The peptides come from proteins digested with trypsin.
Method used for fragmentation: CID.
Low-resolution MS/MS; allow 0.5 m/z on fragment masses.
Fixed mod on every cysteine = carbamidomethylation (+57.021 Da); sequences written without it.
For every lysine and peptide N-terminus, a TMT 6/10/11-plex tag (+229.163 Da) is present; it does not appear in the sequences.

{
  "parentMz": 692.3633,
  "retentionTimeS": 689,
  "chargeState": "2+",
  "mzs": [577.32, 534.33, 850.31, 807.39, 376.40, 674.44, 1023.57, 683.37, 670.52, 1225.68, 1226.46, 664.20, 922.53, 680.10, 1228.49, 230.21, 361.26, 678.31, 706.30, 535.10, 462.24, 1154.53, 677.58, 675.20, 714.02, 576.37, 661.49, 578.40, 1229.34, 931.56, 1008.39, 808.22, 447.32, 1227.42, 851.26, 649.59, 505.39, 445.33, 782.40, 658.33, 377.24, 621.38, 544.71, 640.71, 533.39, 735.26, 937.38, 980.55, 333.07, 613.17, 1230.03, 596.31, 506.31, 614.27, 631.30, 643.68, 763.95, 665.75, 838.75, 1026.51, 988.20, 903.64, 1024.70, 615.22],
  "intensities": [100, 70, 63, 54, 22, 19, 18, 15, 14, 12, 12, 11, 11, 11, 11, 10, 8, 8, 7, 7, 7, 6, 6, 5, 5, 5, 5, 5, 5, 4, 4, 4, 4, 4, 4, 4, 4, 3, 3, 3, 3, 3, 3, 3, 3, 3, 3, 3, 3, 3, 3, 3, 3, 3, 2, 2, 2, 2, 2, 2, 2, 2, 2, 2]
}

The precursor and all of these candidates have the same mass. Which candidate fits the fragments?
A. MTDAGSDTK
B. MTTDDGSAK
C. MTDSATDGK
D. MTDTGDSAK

Answer: D, MTDTGDSAK. Matched b and y ions per candidate: 8 for A, 12 for B, 11 for C and 16 for D.

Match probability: 0.99
Assignments: 376.40 -> y1, 447.32 -> y2, 534.33 -> y3, 706.30 -> y5, 807.39 -> y6, 922.53 -> y7, 1023.57 -> y8, 361.26 -> b1, 462.24 -> b2, 577.32 -> b3, 678.31 -> b4, 735.26 -> b5, 850.31 -> b6, 937.38 -> b7, 1008.39 -> b8, 631.30 -> y4-H2O, 333.07 -> a1, 683.37 -> parent-H2O(2+), 377.24 -> y1 iso1, 578.40 -> b3 iso1, 808.22 -> y6 iso1, 851.26 -> b6 iso1, 1024.70 -> y8 iso1